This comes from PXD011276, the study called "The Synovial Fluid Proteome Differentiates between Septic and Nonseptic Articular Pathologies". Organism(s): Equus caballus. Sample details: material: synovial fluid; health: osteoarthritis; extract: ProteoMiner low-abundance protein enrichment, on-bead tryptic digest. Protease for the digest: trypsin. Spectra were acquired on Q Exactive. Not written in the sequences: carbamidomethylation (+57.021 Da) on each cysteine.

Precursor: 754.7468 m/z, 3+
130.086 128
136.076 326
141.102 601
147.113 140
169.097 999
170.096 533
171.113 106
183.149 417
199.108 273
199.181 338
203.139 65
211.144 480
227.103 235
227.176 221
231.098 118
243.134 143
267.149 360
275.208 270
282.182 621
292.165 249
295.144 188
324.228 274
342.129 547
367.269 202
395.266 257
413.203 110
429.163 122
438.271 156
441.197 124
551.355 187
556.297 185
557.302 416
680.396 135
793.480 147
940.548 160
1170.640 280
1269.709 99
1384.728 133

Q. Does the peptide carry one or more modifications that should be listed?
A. The answer is no.

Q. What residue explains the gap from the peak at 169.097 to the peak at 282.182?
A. gap=113.085; residue=leucine or isoleucine (L/I); residue mass=113.084

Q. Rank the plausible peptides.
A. APIILGSPEDVTEFLELYKK, probability 0.99

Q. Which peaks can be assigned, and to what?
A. 147.113 (y1), 275.208 (y2), 438.271 (y3), 551.355 (y4), 680.396 (y5), 793.480 (y6), 940.548 (y7), 1170.640 (y9), 1269.709 (y10), 1384.728 (y11), 169.097 (b2), 282.182 (b3), 395.266 (b4), 130.086 (y1-NH3), 141.102 (a2), 367.269 (a4), 171.113 (int LG), 183.149 (int PI-CO), 199.108 (int PE-CO), 199.181 (int II-CO), 211.144 (int PI), 227.103 (int PE), 227.176 (int II), 231.098 (int TE), 243.134 (int LE), 292.165 (int YK), 324.228 (int PII), 342.129 (int PED), 429.163 (int SPED), 441.197 (int PEDV), 136.076 (immonium Y)

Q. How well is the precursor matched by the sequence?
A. Error in ppm: -0.4 (calculated m/z 754.7471).

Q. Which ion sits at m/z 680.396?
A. Peak at m/z 680.396, assigned y5: the last 5 residues (ELYKK), charge 1+.

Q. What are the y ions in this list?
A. y1, y2, y3, y4, y5, y6, y7, y9, y10 and y11.

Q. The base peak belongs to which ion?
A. m/z 169.097 is labelled b2, which refers to the first 2 residues (AP), charge 1+.